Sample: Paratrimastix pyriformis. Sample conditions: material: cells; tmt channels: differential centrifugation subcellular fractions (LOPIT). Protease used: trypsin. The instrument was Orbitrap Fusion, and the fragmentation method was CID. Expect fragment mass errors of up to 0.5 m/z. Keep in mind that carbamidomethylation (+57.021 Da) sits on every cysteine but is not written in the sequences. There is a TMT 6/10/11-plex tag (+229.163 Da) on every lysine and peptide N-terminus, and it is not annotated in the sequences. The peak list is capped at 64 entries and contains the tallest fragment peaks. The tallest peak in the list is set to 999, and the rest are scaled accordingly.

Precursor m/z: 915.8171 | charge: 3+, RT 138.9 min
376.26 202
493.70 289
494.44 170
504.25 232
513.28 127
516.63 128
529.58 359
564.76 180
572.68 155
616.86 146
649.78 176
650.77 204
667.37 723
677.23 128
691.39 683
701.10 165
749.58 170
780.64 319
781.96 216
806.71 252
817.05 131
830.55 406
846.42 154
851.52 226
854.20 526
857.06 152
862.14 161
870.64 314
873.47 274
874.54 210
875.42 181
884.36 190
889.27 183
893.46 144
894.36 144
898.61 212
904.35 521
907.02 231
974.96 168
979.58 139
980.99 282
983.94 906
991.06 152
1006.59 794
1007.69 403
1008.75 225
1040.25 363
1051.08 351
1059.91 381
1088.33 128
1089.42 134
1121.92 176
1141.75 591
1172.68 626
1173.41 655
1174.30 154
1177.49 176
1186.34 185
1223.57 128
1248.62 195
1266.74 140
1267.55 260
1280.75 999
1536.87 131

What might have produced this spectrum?
  ALVCGYLPFEDGNTQALYQK (confident, 99%)

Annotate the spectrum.
376.26	y1 +K
504.25	y2 +Q
667.37	y3 +Y
780.64	y4 +L
851.52	y5 +A
979.58	y6 +Q
870.64	y13++
1223.57	y19++
513.28	b3 +ALV
893.46	b6 +CGY
1006.59	b7 +L
884.36	b14++
983.94	b16++ +QA
1040.25	b17++ +L
1121.92	b18++ +Y
1007.69	b7 isotope

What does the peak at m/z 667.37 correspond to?
Ion: y3. m/z: 667.37. Corresponds to the last 3 residues (YQK), charge 1+.